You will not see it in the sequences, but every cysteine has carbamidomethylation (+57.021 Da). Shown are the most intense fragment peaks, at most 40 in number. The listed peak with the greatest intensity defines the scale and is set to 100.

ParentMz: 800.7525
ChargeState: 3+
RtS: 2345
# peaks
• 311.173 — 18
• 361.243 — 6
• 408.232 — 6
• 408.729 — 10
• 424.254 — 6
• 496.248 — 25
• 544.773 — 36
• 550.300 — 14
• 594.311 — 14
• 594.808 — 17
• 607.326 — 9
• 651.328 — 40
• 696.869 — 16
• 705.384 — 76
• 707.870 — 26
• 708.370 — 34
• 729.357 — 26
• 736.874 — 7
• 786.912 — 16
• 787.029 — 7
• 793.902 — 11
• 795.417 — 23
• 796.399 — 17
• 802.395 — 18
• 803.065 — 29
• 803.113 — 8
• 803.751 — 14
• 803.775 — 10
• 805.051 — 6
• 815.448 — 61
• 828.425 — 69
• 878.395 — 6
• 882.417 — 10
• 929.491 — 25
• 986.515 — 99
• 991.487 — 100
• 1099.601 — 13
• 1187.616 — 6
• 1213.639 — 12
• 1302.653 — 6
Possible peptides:
  LLHSDYVYPVNIGNPDEITIK - very strong
Modifications: none
Error: -0.7 ppm
Intensity explained: 81%
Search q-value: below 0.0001
Neutral mass: 2399.236 Da
Residues the ladder does not order: L1-Y6, P15-I18, T19-K21
Ions assigned: 361.243 (y3); 815.448 (y7); 408.232 (y7++); 929.491 (y8); 986.515 (y9); 1099.601 (y10); 550.300 (y10++); 1213.639 (y11); 607.326 (y11++); 705.384 (y13++); 786.912 (y14++); 729.357 (b6); 828.425 (b7); 991.487 (b8); 496.248 (b8++); 544.773 (b9++); 1187.616 (b10); 594.311 (b10++); 651.328 (b11++); 707.870 (b12++); 696.869 (y13-NH3++); 311.173 (int(PVN)); 424.254 (int(PVNI)); 594.808 (b10++ isotope); 708.370 (b12++ isotope)

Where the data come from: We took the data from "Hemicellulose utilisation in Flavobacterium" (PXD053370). Sample organism: Flavobacterium sp. F52. Sample conditions: material: whole cells; medium: minimal A medium with glucose. The digestion used trypsin. The measurements were made on Orbitrap Fusion.